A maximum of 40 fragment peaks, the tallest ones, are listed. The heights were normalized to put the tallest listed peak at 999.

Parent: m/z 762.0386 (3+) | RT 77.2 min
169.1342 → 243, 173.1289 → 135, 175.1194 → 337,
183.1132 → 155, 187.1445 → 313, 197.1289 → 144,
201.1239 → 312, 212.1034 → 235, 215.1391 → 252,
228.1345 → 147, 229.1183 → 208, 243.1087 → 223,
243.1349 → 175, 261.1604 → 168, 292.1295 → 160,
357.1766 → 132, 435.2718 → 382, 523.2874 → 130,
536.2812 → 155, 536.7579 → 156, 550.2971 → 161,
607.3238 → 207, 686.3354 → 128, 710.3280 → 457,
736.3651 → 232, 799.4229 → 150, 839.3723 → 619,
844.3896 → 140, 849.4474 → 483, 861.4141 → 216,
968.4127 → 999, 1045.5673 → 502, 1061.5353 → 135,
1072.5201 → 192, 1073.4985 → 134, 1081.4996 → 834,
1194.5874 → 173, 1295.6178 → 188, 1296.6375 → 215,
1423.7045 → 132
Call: IDYQNQVQTLLEEC[Carbamidomethyl]DFIR [0.99]
Chemical formula: C99H154N26O34S | Mass error: +4.3 ppm | Observed mass: 2283.094 Da
Fragment matches: 968.4127 = y7, 1081.4996 = y8, 839.3723 = y6, 710.3280 = y5, 435.2718 = y3, 175.1194 = y1, 187.1445 = internal-TL-CO, 201.1239 = a2, 215.1391 = internal-TL, 243.1087 = internal-QN, 861.4141 = b7, 229.1183 = b2, 1072.5201 = b9-H2O, 1295.6178 = y10, 243.1349 = internal-LE, 1194.5874 = y9, 261.1604 = internal-FI, 550.2971 = y4, 292.1295 = internal-YQ, 228.1345 = internal-QV, 197.1289 = internal-TL-H2O, 844.3896 = b7-NH3, 1073.4985 = b9-NH3, 1423.7045 = y11
Likely interfering peptide: VTLEDQIVQTNPVLEAFGNAK (3+), giving 536.2812 = y5, 607.3238 = y6, 686.3354 = b6, 736.3651 = y7, 799.4229 = b7, 849.4474 = y8, 1045.5673 = y10

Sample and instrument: The sample was digested using trypsin. Precursors were fragmented using HCD.